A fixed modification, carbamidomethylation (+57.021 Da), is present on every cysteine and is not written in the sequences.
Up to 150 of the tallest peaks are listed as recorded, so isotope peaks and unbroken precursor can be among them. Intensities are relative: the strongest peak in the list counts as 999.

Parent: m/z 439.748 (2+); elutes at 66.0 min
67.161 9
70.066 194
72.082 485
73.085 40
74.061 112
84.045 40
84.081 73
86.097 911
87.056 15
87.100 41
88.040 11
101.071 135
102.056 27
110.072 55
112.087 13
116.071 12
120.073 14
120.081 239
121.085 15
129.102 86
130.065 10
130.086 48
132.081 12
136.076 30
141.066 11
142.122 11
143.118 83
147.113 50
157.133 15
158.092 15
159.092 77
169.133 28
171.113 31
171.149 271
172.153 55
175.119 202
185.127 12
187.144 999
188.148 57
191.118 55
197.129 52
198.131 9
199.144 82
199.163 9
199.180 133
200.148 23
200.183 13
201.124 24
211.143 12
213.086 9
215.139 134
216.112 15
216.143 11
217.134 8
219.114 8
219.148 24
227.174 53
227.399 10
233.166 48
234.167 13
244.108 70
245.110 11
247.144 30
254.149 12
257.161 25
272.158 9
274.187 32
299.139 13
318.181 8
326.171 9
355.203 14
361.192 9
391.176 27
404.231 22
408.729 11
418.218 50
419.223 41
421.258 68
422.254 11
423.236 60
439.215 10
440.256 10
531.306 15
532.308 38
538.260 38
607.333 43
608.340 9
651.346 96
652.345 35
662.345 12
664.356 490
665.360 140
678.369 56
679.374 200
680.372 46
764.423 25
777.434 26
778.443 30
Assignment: TLGWFVR (near certain, 99%)
Mods: none | Molecular formula: C43H63N11O9 | Intensity explained: 64% | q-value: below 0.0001 | Source protein: FAD-binding domain protein (MXAN_4302, Q1D4E6) | Residues: 504-510 | Precursor neutral mass: 877.481 Da | Order taken from the database: none
Identified fragments: 175.119 y1; 274.187 y2; 421.258 y3; 607.333 y4; 664.356 y5; 777.434 y6; 215.139 b2; 272.158 b3; 158.092 y1-NH3; 257.161 y2-NH3; 404.231 y3-NH3; 197.129 b2-H2O; 254.149 b3-H2O; 74.061 a1; 187.144 a2; 143.118 internal LG-CO; 171.113 internal LG; 216.112 internal GW-CO; 219.148 internal FV-CO; 244.108 internal GW; 247.144 internal FV; 391.176 internal GWF; 72.082 V immonium; 86.097 L/I immonium; 112.087 R-NH3 immonium; 120.081 F immonium; 159.092 W immonium; 73.085 V immonium M+1; 87.100 L/I immonium M+1; 121.085 F immonium M+1; 188.148 a2 M+1; 198.131 b2-H2O M+1; 216.143 b2 M+1; 245.110 internal GW M+1; 608.340 y4 M+1; 665.360 y5 M+1

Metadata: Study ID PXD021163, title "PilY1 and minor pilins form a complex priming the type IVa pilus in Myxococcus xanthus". Sampled organism(s): Myxococcus xanthus DK 1622. The proteins had been digested by trypsin. The data come from Q Exactive.